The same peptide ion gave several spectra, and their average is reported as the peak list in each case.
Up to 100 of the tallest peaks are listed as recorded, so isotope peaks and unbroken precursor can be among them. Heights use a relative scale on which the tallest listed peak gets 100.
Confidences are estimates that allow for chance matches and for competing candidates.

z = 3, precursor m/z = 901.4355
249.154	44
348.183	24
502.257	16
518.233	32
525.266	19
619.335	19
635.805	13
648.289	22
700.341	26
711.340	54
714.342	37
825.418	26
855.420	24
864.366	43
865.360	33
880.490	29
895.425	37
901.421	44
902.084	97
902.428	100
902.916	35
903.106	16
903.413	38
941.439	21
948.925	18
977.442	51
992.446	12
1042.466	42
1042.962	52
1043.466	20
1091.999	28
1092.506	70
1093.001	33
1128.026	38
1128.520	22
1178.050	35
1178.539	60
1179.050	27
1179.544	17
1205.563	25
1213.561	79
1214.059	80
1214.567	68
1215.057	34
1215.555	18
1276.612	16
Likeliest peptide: YLATAVTSVHEMENGFQIWSFSGK, 90%
Modifications: none | Molecular formula: C123H180N30O37S | Monoisotopic mass: 2701.2846 Da | Share of listed intensity explained: 56% | Cleavages seen: 8 of 23
Assignments:
y5	525.266
y6 +W	711.340
y11^2	635.805
y12^2 +E	700.341
y18^2	1042.466
y19^2 +V	1091.999
y21^2 +TA	1178.050
y22^2 +A	1213.561
b3 +YLA	348.183
b6 +TAV	619.335
b5-H2O	502.257
a2	249.154
prec-H2O^3	895.425
prec^3	901.421
y18^2 M+1	1042.962
y18^2 M+2	1043.466
y19^2 M+1	1092.506
y19^2 M+2	1093.001
y21^2 M+1	1178.539
y21^2 M+2	1179.050
y21^2 M+3	1179.544
y22^2 M+1	1214.059
y22^2 M+2	1214.567
y22^2 M+3	1215.057

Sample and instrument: The sample material stems from Zea mays. Fragmented by CID.